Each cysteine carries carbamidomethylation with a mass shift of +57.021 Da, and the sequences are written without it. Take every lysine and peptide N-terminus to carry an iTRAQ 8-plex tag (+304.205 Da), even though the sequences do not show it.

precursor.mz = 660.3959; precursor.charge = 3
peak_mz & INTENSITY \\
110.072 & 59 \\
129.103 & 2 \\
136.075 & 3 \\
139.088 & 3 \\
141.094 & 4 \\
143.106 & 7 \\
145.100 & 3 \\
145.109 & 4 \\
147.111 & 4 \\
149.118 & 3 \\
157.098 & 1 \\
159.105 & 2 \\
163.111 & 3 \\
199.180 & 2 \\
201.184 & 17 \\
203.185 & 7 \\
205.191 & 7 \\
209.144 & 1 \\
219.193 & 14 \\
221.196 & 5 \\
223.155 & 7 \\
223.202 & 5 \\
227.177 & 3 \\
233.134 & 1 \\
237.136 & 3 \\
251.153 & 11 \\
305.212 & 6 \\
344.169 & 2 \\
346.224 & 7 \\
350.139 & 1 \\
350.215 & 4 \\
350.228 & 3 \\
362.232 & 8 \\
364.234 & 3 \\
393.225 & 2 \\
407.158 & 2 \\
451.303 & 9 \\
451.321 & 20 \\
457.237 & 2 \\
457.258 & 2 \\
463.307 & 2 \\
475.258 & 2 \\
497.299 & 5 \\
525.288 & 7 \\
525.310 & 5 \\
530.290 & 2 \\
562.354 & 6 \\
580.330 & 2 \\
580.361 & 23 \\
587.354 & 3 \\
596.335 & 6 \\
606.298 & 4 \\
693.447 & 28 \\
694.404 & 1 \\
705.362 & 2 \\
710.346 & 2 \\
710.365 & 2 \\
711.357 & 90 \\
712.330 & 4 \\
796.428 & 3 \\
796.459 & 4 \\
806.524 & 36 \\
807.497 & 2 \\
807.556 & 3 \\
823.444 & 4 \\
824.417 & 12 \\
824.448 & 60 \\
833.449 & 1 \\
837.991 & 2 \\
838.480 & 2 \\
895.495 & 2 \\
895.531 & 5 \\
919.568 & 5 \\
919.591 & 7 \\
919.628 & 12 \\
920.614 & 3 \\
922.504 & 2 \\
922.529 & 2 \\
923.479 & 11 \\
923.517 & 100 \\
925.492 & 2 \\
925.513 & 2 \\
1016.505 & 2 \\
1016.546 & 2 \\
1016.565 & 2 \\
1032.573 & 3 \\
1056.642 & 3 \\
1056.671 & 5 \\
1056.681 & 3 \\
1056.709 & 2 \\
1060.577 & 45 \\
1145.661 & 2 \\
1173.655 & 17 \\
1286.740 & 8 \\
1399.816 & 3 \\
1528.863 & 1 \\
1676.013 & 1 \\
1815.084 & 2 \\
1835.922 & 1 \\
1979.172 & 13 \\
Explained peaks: b6 = 923.517, b4 = 711.357, b5 = 824.448, Imm-H = 110.072, b7 = 1060.577, y4 = 806.524, y3 = 693.447, y2 = 580.361, y1 = 451.321, b8 = 1173.655, prec = 1979.172, y5 = 919.628, y5-H2O(2+) = 451.303, b9 = 1286.740, b1 = 362.232, b2 = 525.288, y2-H2O = 562.354, cleaved tag = 305.212, b3 = 596.335, a2 = 497.299, y6 = 1056.671, b10 = 1399.816, Imm-Y = 136.075, a7 = 1032.573, internal HLL = 364.234, internal VH = 237.136, internal LL = 227.177, a8 = 1145.661, internal LL-CO = 199.180, b11 = 1528.863
Best match: GYADIVHLLLEK
Probability correct: 0.99
Cleavages seen: 11 of 11
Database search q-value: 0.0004
Order not fixed by the main ion series: none

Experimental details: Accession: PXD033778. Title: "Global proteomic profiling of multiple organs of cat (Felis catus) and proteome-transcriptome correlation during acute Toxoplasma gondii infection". Sample source (organism): Felis catus. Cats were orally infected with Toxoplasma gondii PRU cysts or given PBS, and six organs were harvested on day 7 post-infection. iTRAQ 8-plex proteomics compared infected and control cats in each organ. Conditions of this sample: time: 7 days post-infection. Enzyme: trypsin. Spectra from TripleTOF 5600.